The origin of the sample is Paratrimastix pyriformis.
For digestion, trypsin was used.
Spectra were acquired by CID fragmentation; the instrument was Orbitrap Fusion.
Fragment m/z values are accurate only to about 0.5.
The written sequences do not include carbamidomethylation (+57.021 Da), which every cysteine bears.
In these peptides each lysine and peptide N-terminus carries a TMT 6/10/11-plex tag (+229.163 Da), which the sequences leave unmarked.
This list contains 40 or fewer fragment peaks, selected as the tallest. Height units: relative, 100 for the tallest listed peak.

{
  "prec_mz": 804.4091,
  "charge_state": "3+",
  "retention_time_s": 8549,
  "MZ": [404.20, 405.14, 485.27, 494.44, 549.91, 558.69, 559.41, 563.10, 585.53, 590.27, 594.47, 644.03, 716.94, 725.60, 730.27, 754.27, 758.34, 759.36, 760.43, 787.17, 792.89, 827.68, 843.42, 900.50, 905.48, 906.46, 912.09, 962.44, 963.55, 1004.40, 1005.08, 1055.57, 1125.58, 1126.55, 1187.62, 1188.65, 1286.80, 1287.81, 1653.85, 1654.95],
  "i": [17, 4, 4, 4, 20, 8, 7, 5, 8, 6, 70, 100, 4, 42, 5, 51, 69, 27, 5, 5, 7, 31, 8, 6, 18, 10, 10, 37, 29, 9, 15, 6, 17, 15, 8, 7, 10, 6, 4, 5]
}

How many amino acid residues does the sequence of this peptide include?
19 residues long.

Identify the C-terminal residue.
Arginine [R].

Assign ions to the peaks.
404.20	y3
590.27	y4
758.34	y6
905.48	y7
962.44	y8
1125.58	y9
563.10	y9 2+
730.27	b4
843.42	b5
900.50	b6
494.44	b7 2+
1187.62	b9
594.47	b9 2+
1286.80	b10
644.03	b10 2+
725.60	b11 2+
754.27	b12 2+
1653.85	b13
827.68	b13 2+
1004.40	b16 2+
585.53	b9-H2O 2+
405.14	y3 iso1
759.36	y6 iso1
906.46	y7 iso1
1126.55	y9 iso1
1188.65	b9 iso1
1287.81	b10 iso1

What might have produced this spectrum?
IEEELGSEAVYGFPAWTQR
P(correct): 99%
Other candidates: none found

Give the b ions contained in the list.
b4, b5, b6, b7, b9, b10, b11, b12, b13 and b16.